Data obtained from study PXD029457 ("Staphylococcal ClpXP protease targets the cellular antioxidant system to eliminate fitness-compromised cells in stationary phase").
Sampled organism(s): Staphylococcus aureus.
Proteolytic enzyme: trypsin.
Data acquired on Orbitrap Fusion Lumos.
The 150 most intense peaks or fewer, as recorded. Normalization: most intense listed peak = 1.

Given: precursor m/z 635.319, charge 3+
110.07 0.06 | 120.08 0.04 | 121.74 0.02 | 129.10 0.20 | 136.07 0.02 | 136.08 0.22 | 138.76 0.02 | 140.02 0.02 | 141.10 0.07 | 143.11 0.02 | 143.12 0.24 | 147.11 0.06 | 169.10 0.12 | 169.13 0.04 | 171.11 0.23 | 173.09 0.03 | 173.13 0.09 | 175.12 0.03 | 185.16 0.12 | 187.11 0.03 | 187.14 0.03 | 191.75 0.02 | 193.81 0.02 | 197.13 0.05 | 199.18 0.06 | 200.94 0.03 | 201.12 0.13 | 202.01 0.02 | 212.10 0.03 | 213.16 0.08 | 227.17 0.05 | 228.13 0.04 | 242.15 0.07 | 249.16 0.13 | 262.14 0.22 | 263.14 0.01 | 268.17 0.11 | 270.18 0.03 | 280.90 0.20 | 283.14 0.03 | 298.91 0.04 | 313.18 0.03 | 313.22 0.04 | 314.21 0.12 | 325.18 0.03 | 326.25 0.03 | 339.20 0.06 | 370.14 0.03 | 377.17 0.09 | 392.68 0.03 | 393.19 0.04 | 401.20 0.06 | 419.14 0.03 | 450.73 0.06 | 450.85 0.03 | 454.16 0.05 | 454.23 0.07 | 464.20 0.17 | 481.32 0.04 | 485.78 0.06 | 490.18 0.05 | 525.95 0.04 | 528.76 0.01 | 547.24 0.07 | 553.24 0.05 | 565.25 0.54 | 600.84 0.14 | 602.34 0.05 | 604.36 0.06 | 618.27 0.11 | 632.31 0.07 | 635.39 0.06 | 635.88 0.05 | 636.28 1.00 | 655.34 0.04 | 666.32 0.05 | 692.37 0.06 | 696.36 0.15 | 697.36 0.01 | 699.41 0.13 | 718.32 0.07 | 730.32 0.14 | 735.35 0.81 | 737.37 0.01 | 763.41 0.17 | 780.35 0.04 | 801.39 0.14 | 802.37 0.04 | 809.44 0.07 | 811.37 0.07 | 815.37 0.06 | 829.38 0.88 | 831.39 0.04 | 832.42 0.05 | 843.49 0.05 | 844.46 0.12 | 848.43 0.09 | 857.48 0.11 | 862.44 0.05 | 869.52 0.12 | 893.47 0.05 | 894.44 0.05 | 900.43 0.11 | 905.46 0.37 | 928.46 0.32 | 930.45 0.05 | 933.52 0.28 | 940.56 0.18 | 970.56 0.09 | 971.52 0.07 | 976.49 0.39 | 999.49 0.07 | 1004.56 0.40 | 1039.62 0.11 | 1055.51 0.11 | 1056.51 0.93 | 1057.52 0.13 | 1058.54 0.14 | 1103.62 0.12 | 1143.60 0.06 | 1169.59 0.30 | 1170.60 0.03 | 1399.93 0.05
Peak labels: 110.07 -> imm H | 129.10 -> y1-H2O | 136.08 -> imm Y | 143.12 -> internal-LG-CO | 147.11 -> y1 | 171.11 -> internal-LG | 185.16 -> internal-LV-CO | 213.16 -> internal-LV | 228.13 -> internal-LGG | 242.15 -> internal-AGL | 249.16 -> a2 | 262.14 -> y2 | 263.14 -> y2 isotope | 270.18 -> internal-VVA | 377.17 -> y3 | 419.14 -> internal-TSDD | 464.20 -> y4 | 528.76 -> b11++ | 547.24 -> y5-H2O | 565.25 -> y5 | 618.27 -> y6-H2O | 730.32 -> b7 | 735.35 -> y7 | 801.39 -> a8 | 811.37 -> b8-H2O | 829.38 -> b8 | 848.43 -> y8 | 905.46 -> y9 | 928.46 -> b9 | 976.49 -> y10 | 999.49 -> b10 | 1056.51 -> b11 | 1057.52 -> b11 isotope | 1058.54 -> y11-NH3 | 1169.59 -> b12 | 1170.60 -> b12 isotope
Suggested sequence: YLGGHSDVVAGLVATSDDK
Est. probability: 99%
Modifications: none | Formula: C82H130N22O30 | Calculated monoisotopic mass: 1902.9323 Da | Bond coverage: 11 of 18 | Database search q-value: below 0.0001 | Order not shown by the fragments: Y1-D7, V13-A14